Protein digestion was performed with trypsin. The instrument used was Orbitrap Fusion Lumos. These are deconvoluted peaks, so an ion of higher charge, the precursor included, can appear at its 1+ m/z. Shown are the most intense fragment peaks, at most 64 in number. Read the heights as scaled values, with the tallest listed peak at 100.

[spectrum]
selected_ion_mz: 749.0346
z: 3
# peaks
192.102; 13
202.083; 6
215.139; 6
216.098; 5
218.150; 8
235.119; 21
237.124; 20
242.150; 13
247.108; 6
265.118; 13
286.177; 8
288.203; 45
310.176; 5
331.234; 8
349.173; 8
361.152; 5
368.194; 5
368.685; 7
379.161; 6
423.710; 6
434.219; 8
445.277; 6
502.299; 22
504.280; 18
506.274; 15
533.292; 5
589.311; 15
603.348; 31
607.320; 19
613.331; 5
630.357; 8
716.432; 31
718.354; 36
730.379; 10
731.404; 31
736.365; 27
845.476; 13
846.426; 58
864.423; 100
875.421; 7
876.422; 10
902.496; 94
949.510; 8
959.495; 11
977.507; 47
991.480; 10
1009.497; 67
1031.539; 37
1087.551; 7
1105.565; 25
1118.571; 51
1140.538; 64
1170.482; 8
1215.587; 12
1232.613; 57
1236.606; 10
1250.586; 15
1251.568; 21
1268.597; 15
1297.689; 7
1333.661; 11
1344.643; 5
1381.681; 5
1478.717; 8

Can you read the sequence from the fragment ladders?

Given a precursor m/z of 749.0346 and a charge of 3+, the neutral mass equals 2244.082 Da.

y series, C-terminal end first, starting from the mass of water plus a proton (19.018):
y2 218.150: +199.132 = a gap consistent with A + K
y3 331.234: +113.084 = L/I
y4 445.277: +114.043 = N
y5 502.299: +57.022 = G
y6 630.357: +128.058 = Q
y7 731.404: +101.047 = T
y8 846.426: +115.022 = D
y9 1009.497: +163.071 = Y
y10 1140.538: +131.041 = M
y11 1268.597: +128.059 = Q
y12 1381.681: +113.084 = L/I
End of the y ladder to MH+: 863.41 = a gap that this step does not resolve

b ladder as read from the N-terminus, with a proton (1.007) as the base:
b2 235.119: +234.112 = a gap consistent with A + Y, or F + S, or H + P
b 506.274: +271.155 = a gap that this step does not resolve
b 607.320: +101.046 = T
b 736.365: +129.045 = E
b 864.423: +128.058 = Q
b 977.507: +113.084 = L/I
b 1105.565: +128.058 = Q
b 1236.606: +131.041 = M

That gives [234.112][271.155]TEQLQMYDTQGNL[199.132]; these steps do not settle the rest. L = Leu or Ile.

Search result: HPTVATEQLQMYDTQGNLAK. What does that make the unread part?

The gap of 234.112 is HP, calculated 234.112.
The gap of 271.155 is TVA, calculated 271.153.
The gap of 199.132 is AK, calculated 199.132.
Calculated mass 2244.084 Da; observed 2244.082 Da.

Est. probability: 0.99
Identified fragments: 218.150 y_2, 235.119 b_2, 242.150 int. QL, 331.234 y_3, 368.685 b_7++, 423.710 b_8-H2O++, 445.277 y_4, 502.299 y_5, 506.274 b_5, 589.311 b_6-H2O, 607.320 b_6, 613.331 y_6-NH3, 630.357 y_6, 718.354 b_7-H2O, 731.404 y_7, 736.365 b_7, 846.426 y_8, 864.423 b_8, 949.510 a_9, 959.495 b_9-H2O, 977.507 b_9, 991.480 y_9-H2O, 1009.497 y_9, 1087.551 b_10-H2O, 1105.565 b_10, 1140.538 y_10, 1236.606 b_11, 1250.586 y_11-H2O, 1251.568 y_11-NH3, 1268.597 y_11, 1381.681 y_12